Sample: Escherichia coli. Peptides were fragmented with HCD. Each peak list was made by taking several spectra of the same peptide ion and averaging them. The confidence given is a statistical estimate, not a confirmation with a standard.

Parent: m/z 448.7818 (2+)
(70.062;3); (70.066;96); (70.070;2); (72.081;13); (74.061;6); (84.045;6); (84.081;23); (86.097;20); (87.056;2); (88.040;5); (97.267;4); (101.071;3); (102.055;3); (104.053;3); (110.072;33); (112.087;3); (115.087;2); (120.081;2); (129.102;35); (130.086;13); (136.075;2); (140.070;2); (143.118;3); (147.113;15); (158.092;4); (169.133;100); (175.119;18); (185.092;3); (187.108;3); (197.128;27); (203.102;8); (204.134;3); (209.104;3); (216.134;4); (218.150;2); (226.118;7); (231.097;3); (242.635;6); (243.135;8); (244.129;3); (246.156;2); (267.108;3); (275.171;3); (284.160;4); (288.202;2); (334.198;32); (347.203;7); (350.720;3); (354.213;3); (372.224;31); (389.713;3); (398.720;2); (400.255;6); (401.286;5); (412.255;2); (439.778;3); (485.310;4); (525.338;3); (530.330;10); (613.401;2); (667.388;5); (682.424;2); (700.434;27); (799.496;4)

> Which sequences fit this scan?
PVSKLPGAK
Estimated confidence: near certain

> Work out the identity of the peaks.
70.066 = imm. P | 72.081 = imm. V | 84.081 = imm. K-NH3 | 86.097 = imm. L/I | 129.102 = y1-H2O | 130.086 = y1-NH3 | 147.113 = y1 | 169.133 = a2 | 187.108 = internal-VS | 197.128 = b2 | 216.134 = internal-SK | 218.150 = y2 | 226.118 = internal-PGA | 275.171 = y3 | 284.160 = b3 | 350.720 = y7²⁺ | 354.213 = y4-H2O | 372.224 = y4 | 400.255 = y8²⁺ | 412.255 = b4 | 439.778 = precursor-H2O²⁺ | 485.310 = y5 | 525.338 = b5 | 613.401 = y6 | 682.424 = y7-H2O | 700.434 = y7 | 799.496 = y8

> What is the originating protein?
High-affinity zinc uptake system protein ZnuA (znuA, P39172), residues 92 to 100.